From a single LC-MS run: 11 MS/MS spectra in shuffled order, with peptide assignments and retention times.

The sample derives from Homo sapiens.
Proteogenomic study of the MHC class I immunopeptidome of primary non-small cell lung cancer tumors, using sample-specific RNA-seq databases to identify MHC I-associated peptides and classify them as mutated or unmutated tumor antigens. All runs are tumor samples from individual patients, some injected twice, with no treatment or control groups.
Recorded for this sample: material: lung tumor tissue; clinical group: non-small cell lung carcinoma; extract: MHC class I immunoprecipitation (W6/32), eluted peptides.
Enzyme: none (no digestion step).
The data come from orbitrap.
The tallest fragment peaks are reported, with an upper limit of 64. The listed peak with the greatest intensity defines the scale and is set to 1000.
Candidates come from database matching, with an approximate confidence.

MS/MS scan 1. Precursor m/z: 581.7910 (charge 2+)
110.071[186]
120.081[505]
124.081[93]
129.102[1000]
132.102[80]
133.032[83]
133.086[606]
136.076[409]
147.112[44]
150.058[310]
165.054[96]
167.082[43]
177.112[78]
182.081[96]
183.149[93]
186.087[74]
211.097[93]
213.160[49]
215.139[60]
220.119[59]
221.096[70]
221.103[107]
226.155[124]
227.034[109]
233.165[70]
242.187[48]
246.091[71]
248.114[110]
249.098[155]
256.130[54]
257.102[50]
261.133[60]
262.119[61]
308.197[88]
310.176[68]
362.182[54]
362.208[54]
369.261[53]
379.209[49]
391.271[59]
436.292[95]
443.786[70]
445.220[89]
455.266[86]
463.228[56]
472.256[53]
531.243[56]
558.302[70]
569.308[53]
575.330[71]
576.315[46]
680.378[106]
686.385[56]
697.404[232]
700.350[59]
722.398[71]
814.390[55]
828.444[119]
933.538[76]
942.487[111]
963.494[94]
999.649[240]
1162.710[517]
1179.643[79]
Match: KPPLFNMNAM (firm)
Labelled peaks: 120.081 (imm F), 150.058 (y1), 697.404 (b6), 226.155 (b2), 828.444 (b7), 942.487 (b8), 680.378 (b6-17), 436.292 (b4), 308.197 (PPL internal), 455.266 (PPLF internal), 221.096 (y2), 700.350 (PPLFNM internal), 472.256 (PLFN internal), 569.308 (PPLFN internal)
tR = 60.9 min

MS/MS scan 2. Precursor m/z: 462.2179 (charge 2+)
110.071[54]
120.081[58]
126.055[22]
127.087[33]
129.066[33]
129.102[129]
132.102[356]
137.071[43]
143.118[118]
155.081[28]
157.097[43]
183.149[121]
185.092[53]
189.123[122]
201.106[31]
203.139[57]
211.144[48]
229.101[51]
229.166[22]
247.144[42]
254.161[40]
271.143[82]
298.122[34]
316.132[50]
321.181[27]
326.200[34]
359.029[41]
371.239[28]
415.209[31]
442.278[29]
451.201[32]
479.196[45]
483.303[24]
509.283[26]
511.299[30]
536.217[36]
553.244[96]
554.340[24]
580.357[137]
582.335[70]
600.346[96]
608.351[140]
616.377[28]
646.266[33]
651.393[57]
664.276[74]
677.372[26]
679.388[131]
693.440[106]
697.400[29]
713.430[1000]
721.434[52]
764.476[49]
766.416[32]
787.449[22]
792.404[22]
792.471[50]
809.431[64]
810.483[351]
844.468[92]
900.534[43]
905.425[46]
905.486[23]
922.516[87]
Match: SPMYGQAGL (firm)
Labelled peaks: 132.102 (y1), 189.123 (y2), 664.276 (b6), 185.092 (b2), 316.132 (b3), 479.196 (b4), 157.097 (a2), 536.217 (b5), 298.122 (b3-18), 646.266 (b6-18), 451.201 (a4)
tR = 42.2 min

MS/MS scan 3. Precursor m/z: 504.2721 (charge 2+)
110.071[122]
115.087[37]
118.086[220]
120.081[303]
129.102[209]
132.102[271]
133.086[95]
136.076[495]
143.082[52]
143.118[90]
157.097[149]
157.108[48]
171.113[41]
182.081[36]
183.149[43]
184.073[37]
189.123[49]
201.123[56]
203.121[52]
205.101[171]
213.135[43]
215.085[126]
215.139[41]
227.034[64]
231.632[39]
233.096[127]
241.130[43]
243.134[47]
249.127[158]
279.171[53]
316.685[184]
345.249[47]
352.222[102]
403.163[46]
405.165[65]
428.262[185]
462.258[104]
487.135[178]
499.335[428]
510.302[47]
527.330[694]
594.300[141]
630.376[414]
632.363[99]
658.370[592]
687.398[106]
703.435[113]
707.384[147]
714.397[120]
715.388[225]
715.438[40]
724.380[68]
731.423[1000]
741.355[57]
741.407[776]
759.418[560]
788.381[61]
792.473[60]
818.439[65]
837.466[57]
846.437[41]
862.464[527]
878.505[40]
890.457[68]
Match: RTIGVMTMV (firm)
Labelled peaks: 731.423 (a7), 741.407 (b7-18), 527.330 (b5), 658.370 (b6), 759.418 (b7), 862.464 (a8), 499.335 (a5), 630.376 (a6), 118.086 (y1), 428.262 (b4), 249.127 (y2), 890.457 (b8), 510.302 (b5-17), 241.130 (b2-17)
tR = 57.3 min

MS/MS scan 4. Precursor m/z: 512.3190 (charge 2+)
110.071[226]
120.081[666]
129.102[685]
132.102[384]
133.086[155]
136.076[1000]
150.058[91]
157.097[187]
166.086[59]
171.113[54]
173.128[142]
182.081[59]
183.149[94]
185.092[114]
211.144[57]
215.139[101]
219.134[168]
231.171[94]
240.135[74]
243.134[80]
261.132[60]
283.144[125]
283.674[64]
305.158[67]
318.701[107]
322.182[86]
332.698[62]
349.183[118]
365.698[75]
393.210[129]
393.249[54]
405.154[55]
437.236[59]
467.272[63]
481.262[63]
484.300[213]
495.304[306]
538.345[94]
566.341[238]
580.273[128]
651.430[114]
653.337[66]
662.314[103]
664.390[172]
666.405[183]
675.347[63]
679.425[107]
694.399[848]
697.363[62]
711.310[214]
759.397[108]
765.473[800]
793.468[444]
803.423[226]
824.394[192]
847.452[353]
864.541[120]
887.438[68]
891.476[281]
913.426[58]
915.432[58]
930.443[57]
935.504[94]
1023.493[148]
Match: RPLQAQVVL (firm)
Labelled peaks: 694.399 (b6), 765.473 (a7), 793.468 (b7), 132.102 (y1), 495.304 (b4), 566.341 (b5), 666.405 (a6), 231.171 (y2), 538.345 (a5), 283.674 (b5^2)
tR = 47.4 min

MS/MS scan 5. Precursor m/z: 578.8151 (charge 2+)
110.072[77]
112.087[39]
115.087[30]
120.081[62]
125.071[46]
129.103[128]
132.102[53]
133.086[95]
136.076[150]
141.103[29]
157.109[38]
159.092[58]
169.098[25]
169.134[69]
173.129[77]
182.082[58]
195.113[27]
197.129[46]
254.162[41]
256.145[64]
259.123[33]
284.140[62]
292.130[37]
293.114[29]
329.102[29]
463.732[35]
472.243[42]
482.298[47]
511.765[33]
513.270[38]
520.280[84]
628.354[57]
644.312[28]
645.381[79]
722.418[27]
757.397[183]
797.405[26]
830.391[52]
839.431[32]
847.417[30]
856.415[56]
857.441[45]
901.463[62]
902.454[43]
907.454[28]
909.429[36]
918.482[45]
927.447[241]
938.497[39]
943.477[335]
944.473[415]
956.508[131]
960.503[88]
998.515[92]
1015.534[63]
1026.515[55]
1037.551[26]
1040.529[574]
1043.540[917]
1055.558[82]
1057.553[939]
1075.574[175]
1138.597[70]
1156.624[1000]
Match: VPWENRRSL (firm)
Labelled peaks: 1156.624 (p), 1057.553 (y8), 1040.529 (y8-17), 943.477 (y7-17), 757.397 (y6-17), 960.503 (y7), 520.280 (y8-18^2), 645.381 (y5), 169.134 (a2), 159.092 (imm W), 628.354 (y5-17), 132.102 (y1), 197.129 (b2), 472.243 (y7-17^2), 112.087 (imm R-17), 938.497 (b7), 513.270 (b8^2), 839.431 (PWENRR internal)
tR = 37.6 min

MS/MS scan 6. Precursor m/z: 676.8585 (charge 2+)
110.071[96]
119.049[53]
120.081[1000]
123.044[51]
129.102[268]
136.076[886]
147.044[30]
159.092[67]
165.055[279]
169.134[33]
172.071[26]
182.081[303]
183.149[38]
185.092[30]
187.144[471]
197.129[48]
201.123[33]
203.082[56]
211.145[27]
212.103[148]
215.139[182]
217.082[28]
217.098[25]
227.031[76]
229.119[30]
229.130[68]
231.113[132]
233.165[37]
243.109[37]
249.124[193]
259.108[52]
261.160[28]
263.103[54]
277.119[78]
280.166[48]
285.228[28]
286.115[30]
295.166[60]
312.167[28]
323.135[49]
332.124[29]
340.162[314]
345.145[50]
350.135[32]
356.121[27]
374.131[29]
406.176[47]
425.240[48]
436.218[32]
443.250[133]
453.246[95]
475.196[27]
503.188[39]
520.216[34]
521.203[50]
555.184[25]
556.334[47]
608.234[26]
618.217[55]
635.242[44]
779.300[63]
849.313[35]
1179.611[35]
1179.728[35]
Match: TILDIPNQLYY (firm)
Labelled peaks: 136.076 (imm Y), 187.144 (a2), 340.162 (PNQ internal), 182.081 (y1), 215.139 (b2), 443.250 (b4), 453.246 (IPNQ internal), 345.145 (y2), 425.240 (b4-18), 197.129 (b2-18), 556.334 (b5)
tR = 74.5 min

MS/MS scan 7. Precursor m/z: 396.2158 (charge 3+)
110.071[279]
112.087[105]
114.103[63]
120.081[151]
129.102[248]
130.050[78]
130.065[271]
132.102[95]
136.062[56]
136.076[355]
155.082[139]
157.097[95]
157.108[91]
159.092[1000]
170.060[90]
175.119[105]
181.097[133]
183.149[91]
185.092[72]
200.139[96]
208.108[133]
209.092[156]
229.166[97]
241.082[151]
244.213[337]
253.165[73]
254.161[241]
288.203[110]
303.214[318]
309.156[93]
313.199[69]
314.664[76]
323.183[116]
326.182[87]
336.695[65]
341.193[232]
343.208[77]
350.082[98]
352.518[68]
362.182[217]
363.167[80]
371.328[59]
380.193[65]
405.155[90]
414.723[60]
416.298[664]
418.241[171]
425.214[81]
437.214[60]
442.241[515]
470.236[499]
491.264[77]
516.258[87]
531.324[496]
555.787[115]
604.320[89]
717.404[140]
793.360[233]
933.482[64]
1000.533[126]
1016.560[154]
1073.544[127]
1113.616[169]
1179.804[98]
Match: RPSEWDKRL (firm)
Labelled peaks: 159.092 (imm W), 416.298 (y3), 442.241 (a4), 470.236 (b4), 531.324 (y4), 254.161 (b2), 341.193 (b3), 717.404 (y5), 323.183 (b3-18), 288.203 (y2), 112.087 (imm R-17), 200.139 (y3-17^2), 132.102 (y1), 313.199 (a3), 933.482 (y7), 414.723 (y6-18^2)
tR = 32.5 min

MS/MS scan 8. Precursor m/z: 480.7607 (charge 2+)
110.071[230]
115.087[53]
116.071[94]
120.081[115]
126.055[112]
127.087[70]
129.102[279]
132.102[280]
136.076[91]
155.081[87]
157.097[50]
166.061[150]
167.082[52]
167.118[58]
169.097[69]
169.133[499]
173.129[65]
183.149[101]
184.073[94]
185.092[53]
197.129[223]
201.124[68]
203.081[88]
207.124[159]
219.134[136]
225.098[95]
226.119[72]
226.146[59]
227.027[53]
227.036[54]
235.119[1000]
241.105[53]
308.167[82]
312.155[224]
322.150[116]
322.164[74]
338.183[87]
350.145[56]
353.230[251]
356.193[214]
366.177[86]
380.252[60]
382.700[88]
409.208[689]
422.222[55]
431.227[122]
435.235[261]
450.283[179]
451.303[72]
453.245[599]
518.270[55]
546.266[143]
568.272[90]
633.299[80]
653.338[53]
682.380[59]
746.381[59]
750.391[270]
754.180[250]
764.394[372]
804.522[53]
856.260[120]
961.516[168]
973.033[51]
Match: VPPVDPHSL (firm)
Labelled peaks: 409.208 (PPVD internal), 453.245 (y4), 169.133 (a2), 764.394 (y7), 132.102 (y1), 435.235 (y4-18), 110.071 (imm H), 312.155 (PVD internal), 197.129 (b2), 356.193 (y3), 546.266 (PVDPH internal), 219.134 (y2), 431.227 (y8^2), 322.150 (PHS internal), 568.272 (y5), 382.700 (y7^2), 338.183 (y3-18), 633.299 (PVDPHS internal), 201.124 (y2-18), 746.381 (y7-18), 350.145 (DPH internal), 422.222 (y8-18^2)
tR = 38.3 min

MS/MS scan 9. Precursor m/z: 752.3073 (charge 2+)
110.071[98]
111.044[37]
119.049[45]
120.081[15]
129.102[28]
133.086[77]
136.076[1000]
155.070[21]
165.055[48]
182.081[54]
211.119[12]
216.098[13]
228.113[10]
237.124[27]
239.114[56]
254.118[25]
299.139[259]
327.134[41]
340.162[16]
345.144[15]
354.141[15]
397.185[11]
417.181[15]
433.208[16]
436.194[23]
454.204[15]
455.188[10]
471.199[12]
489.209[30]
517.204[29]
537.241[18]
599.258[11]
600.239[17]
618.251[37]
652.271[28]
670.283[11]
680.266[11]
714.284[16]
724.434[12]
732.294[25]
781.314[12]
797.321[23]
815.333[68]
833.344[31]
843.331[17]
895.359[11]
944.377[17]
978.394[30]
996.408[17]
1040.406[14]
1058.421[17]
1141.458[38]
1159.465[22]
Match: YYYDTHTNTYY (firm)
Labelled peaks: 136.076 (imm Y), 299.139 (a2), 110.071 (imm H), 815.333 (a6), 239.114 (TH internal), 182.081 (y1), 327.134 (b2), 1141.458 (b9-18), 517.204 (YDTH internal), 1159.465 (b9), 843.331 (b6), 996.408 (y8-18), 1058.421 (b8), 944.377 (b7), 340.162 (THT internal), 454.204 (THTN internal), 354.141 (DTH internal), 345.144 (y2), 1040.406 (b8-18), 216.098 (TN internal), 781.314 (y6-17), 211.119 (TH-28 internal), 455.188 (DTHT internal)
tR = 40.0 min

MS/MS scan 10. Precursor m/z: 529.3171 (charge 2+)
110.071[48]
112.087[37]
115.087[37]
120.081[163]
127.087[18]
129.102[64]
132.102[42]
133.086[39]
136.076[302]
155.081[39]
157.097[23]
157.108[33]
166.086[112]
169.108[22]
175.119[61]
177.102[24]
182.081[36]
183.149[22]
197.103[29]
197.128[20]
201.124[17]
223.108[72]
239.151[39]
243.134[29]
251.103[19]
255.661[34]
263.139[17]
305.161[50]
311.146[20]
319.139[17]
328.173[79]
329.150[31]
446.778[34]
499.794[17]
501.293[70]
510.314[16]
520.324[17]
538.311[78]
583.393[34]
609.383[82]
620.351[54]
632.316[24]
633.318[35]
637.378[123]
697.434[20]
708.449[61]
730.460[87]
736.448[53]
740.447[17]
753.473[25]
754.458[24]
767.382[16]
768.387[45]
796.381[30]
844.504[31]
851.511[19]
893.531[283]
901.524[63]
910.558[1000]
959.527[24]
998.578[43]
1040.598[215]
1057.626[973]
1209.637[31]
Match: RGNPLVVRF (firm)
Labelled peaks: 1057.626 (p), 120.081 (imm F), 637.378 (b6), 166.086 (y1), 730.460 (y6), 609.383 (a6), 328.173 (b3), 538.311 (b5), 901.524 (y8), 708.449 (a7), 620.351 (b6-17), 736.448 (b7), 305.161 (y2-17), 112.087 (imm R-17), 446.778 (b8^2), 844.504 (y7), 197.103 (b2-17), 311.146 (b3-17), 520.324 (y4), 510.314 (a5)
tR = 52.9 min

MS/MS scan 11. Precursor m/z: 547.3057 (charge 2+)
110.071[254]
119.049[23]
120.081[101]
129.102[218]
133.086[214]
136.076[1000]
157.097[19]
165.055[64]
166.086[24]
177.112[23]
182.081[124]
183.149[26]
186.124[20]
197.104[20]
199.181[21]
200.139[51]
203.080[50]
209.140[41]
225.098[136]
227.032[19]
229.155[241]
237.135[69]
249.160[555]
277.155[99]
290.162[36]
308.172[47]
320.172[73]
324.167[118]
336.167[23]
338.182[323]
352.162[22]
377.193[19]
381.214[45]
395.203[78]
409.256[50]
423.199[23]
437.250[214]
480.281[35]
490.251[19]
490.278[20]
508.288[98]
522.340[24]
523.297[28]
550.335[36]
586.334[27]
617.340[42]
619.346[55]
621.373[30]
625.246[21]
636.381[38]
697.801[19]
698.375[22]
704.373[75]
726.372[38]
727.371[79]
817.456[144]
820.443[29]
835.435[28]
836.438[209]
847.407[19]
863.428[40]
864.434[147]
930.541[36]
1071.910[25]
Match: YILSHVAKY (firm)
Labelled peaks: 136.076 (imm Y), 249.160 (a2), 338.182 (LSH internal), 110.071 (imm H), 437.250 (LSHV internal), 817.456 (y7), 225.098 (SH internal), 182.081 (y1), 324.167 (SHV internal), 277.155 (b2), 395.203 (SHVA internal), 704.373 (y6), 320.172 (LSH-18 internal), 237.135 (HV internal), 200.139 (AK internal), 308.172 (HVA internal), 381.214 (y3), 617.340 (y5), 209.140 (HV-28 internal), 930.541 (y8), 480.281 (y4), 197.104 (SH-28 internal)
tR = 40.4 min